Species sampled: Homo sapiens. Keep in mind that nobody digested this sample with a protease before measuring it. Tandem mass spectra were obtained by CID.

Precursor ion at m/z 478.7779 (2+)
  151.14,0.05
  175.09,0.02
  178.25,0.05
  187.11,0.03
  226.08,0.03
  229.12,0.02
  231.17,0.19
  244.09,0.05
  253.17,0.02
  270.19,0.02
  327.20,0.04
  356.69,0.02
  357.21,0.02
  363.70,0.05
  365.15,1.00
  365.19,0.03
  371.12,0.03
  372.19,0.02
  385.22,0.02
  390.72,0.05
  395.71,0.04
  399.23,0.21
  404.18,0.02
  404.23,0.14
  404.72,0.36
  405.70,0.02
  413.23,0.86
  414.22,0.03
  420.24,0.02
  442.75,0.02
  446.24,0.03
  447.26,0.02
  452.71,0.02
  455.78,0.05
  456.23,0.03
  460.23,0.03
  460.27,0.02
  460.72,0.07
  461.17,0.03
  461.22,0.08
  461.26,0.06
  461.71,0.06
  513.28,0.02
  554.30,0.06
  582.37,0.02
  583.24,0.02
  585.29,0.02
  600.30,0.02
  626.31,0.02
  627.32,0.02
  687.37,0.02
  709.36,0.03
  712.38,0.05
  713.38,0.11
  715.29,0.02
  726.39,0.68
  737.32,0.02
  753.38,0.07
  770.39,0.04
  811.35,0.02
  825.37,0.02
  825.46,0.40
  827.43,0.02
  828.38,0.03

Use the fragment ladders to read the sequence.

Neutral mass 955.541 Da (precursor m/z 478.7779, 2+).

b series, read from the N-terminus, starting from a proton (1.007):
b2 270.19: +269.18 = a gap that fits L/I + R (order open)
b3 385.22: +115.03 = D
b4 513.28: +128.06 = Q
b ion 627.32: +114.04 = perhaps N, or G + G
b ion 726.39: +99.07 = V
b ion 825.46: +99.07 = V
MH+ less water exceeds the last b ion by 113.08, corresponding to L/I

Putting the steps together: [269.18 Da]DQ[114.04 Da]VVL. This is not a full sequence. L stands for leucine or isoleucine, which have the same mass.

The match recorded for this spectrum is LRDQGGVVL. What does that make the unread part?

LR weighs 269.185, for the gap of 269.18.
GG weighs 114.043, for the gap of 114.04.
Total: 955.545 Da calculated, 955.541 Da from the precursor.

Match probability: 0.99
Peak assignments: 231.17 (y2), 687.37 (y7), 270.19 (b2), 385.22 (b3), 513.28 (b4), 627.32 (b6), 726.39 (b7), 363.70 (b7^2), 825.46 (b8), 413.23 (b8^2), 253.17 (b2-17), 709.36 (b7-17), 404.23 (b8-18^2), 404.72 (b8-17^2), 244.09 (internal DQ)